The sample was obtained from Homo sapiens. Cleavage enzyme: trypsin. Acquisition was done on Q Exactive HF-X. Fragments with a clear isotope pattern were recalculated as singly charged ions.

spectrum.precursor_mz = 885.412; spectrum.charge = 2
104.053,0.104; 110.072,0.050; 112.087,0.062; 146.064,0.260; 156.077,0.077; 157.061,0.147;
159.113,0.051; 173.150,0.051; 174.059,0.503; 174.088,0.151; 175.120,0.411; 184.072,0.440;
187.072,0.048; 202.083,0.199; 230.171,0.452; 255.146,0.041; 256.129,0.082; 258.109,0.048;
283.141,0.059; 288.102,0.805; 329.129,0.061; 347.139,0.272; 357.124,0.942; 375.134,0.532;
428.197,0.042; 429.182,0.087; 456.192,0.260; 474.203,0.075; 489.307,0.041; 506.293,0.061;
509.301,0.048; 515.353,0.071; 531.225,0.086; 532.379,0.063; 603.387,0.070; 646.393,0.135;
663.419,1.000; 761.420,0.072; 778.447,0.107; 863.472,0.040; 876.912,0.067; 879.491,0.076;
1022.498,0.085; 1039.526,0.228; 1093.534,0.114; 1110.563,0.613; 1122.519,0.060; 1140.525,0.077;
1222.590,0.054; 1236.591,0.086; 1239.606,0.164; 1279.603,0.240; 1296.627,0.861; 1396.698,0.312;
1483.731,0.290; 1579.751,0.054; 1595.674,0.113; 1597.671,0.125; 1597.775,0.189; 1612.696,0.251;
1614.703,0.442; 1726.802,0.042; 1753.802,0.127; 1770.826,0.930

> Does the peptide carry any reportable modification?
Reportable modification: yes; acetylation on the N-terminus, carbamidomethylation on C8 and a TMT 6/10/11-plex tag on K12.

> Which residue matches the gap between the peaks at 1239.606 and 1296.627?
A gap of 57.021 fits glycine (G), residue mass 57.021.

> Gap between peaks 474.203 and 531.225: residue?
The gap comes to 57.022. The residue that fits is glycine (G), residue mass 57.021.

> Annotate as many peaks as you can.
y1 +R = 175.12, y2 +K[TMT6plex] = 532.38, y3 +M = 663.42, y4 +D = 778.45, y5 +T = 879.49, y6 +C[Carbamidomethyl] = 1039.53, y7 +A = 1110.56, y8 +E = 1239.61, y9 +G = 1296.63, b1 +[Acetyl]-M = 174.06, b2 +N = 288.10, b3 +S = 375.13, b4 +V = 474.20, b5 +G = 531.23, y2-NH3 = 515.35, y3-NH3 = 646.39, y4-NH3 = 761.42, y6-NH3 = 1022.50, y7-NH3 = 1093.53, y8-NH3 = 1222.59, y9-NH3 = 1279.60, y12-NH3 = 1579.75, b3-H2O = 357.12, b4-H2O = 456.19, a1 = 146.06, a3 = 347.14, internal-NS-CO = 174.09, internal-NS-H2O = 184.07, internal-GE = 187.07, internal-NS = 202.08, internal-GEA = 258.11, internal-MK[TMT6plex] = 489.31, imm M = 104.05, imm R-NH3 = 112.09, intact tag = 230.17

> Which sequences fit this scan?
[Acetyl]-MNSVGEAC[Carbamidomethyl]TDMK[TMT6plex]R (high)

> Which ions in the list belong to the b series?
b1, b2, b3, b4 and b5.

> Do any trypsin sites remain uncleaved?
1 (after K12).

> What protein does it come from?
TP53-regulated inhibitor of apoptosis 1 (TRIAP1, O43715), residues 1 to 13.